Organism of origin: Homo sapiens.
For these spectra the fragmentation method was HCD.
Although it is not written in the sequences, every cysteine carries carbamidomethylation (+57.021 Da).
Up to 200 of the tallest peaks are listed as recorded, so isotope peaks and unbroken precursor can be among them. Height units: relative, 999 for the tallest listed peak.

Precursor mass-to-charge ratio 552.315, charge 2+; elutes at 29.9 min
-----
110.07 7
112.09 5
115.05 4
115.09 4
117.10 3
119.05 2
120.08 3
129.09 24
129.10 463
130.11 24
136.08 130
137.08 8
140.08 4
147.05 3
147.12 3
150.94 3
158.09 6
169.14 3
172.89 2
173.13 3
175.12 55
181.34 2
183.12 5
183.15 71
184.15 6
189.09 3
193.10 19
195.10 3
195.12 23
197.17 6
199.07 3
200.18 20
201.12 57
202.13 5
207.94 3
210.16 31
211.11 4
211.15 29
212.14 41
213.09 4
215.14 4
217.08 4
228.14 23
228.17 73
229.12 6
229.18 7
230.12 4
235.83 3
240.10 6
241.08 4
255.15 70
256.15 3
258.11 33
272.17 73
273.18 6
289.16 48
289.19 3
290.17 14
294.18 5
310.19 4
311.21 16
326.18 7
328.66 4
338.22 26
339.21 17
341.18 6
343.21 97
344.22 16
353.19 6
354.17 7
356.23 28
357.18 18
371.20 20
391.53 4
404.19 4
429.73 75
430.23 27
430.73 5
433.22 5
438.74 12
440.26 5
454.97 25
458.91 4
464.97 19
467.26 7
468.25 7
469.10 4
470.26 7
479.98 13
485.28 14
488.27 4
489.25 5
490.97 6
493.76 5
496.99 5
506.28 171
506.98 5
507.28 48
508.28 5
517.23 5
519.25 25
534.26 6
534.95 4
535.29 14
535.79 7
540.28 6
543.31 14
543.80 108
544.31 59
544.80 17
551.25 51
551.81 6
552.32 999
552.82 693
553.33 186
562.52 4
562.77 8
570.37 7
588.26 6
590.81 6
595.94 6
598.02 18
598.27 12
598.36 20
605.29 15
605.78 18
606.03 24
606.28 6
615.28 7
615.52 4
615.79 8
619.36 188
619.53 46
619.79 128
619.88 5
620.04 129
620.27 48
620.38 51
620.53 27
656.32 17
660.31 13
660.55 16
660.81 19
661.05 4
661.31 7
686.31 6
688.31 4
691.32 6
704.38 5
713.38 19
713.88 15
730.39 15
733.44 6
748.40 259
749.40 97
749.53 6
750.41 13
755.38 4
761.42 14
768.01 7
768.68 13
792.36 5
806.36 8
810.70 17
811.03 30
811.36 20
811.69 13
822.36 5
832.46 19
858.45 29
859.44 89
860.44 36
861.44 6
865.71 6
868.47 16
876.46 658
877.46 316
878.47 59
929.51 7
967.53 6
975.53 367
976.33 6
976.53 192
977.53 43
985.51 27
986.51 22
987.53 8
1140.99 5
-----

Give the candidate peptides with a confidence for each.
{"KVQELYAPR": "99%"}

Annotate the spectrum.
112.09: immonium R-NH3 | 136.08: immonium Y | 137.08: immonium Y M+1 | 158.09: y1-NH3+ | 175.12: y1+ | 200.18: a2+ | 210.16: b2-H2O+ | 211.15: b2-NH3+ | 228.14: internal VQ | 228.17: b2+ | 229.18: b2+ M+1 | 230.12: internal QE-CO | 240.10: internal QE-H2O | 255.15: y2-NH3+ | 256.15: y2-NH3+ M+1 | 258.11: internal QE | 272.17: y2+ | 273.18: y2+ M+1 | 310.19: y5++ | 326.18: y3-NH3+ | 338.22: b3-H2O+ | 339.21: b3-NH3+ | 343.21: y3+ | 344.22: y3+ M+1 | 353.19: internal QEL-H2O | 356.23: b3+ | 357.18: internal VQE | 371.20: internal QEL | 429.73: y7-H2O++ | 430.23: y7-H2O++ M+1 | 430.73: y7-H2O++ M+2 | 438.74: y7++ | 467.26: b4-H2O+ | 468.25: b4-NH3+ | 485.28: b4+ | 488.27: y8++ | 489.25: y4-NH3+ | 506.28: y4+ | 507.28: y4+ M+1 | 508.28: y4+ M+2 | 534.26: internal QELY | 543.31: precursor-H2O++ | 543.80: precursor-NH3++ | 544.31: precursor-NH3++ M+1 | 544.80: precursor-NH3++ M+2 | 552.32: precursor++ | 552.82: precursor++ M+1 | 570.37: a5+ | 598.36: b5+ | 619.36: y5+ | 730.39: y6-H2O+ | 748.40: y6+ | 749.40: y6+ M+1 | 750.41: y6+ M+2 | 761.42: b6+ | 832.46: b7+ | 858.45: y7-H2O+ | 859.44: y7-NH3+ | 860.44: y7-NH3+ M+1 | 861.44: y7-NH3+ M+2 | 876.46: y7+ | 877.46: y7+ M+1 | 878.47: y7+ M+2 | 929.51: b8+ | 975.53: y8+ | 976.53: y8+ M+1 | 977.53: y8+ M+2

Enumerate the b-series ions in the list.
b2, b3, b4, b5, b6, b7 and b8.

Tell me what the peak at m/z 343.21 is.
That peak, m/z 343.21, is y3+: the last 3 residues (APR), charge 1+.